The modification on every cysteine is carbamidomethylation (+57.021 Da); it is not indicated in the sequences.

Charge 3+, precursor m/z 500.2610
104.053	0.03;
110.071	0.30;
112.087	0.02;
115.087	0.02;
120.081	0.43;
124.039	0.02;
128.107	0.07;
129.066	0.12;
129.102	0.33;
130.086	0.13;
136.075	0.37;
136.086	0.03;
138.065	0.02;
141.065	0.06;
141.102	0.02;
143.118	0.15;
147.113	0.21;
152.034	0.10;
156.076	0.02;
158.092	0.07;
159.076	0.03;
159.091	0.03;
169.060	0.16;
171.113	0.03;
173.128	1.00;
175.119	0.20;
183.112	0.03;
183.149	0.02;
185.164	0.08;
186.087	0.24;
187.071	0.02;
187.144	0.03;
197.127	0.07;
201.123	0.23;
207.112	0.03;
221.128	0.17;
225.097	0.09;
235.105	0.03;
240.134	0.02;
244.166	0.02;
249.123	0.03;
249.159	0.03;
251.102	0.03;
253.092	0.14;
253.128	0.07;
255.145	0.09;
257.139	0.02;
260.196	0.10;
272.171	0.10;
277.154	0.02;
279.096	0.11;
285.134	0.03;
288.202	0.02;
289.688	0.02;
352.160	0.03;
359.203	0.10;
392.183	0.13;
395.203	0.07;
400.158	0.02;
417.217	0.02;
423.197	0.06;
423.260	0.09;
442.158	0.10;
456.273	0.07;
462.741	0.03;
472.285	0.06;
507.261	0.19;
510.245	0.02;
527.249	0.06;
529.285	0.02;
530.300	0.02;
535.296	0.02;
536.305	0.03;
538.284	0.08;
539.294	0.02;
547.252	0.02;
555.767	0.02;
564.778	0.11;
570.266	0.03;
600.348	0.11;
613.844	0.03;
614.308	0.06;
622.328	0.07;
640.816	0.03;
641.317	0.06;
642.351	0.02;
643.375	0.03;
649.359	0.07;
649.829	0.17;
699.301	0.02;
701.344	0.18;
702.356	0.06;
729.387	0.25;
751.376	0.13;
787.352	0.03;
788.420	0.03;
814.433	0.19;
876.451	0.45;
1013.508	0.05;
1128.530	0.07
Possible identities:
  SLAVDHFEQLSPR | 99%
Modified residues: none
Theoretical neutral mass: 1497.7576 Da
Mass error: +2.4 ppm
Share of listed intensity explained: 51%
Cleavages seen: 10 of 12
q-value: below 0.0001
Organism: Mytilus edulis
Observed mass: 1497.761 Da
Residues the ladder does not order: S1-L2, A3-V4
Fragment matches:
m/z 110.071: imm(H)
m/z 112.087: imm(R-17)
m/z 120.081: imm(F)
m/z 143.118: AV-28 internal
m/z 158.092: y1-17
m/z 171.113: AV internal
m/z 173.128: a2
m/z 175.119: y1
m/z 183.112: b2-18
m/z 201.123: b2
m/z 225.097: DH-28 internal
m/z 244.166: a3
m/z 253.092: DH internal
m/z 255.145: y2-17
m/z 257.139: HF-28 internal
m/z 272.171: y2
m/z 285.134: HF internal
m/z 352.160: VDH internal
m/z 359.203: y3
m/z 400.158: DHF internal
m/z 423.197: AVDH internal
m/z 472.285: y4
m/z 507.261: y8^2
m/z 555.767: y9-18^2
m/z 564.778: y9^2
m/z 600.348: y5
m/z 614.308: b11^2
m/z 640.816: y11-18^2
m/z 641.317: y11-17^2
m/z 649.829: y11^2
m/z 729.387: y6
m/z 876.451: y7
m/z 1013.508: y8
m/z 1128.530: y9

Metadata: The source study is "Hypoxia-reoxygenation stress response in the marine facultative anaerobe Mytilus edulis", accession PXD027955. Sample: Mytilus edulis. Conditions of this sample: material: digestive gland mitochondria; extract: phosphoprotein enrichment; treatment: normoxic control. The digest was prepared with trypsin. Instrument | Q Exactive.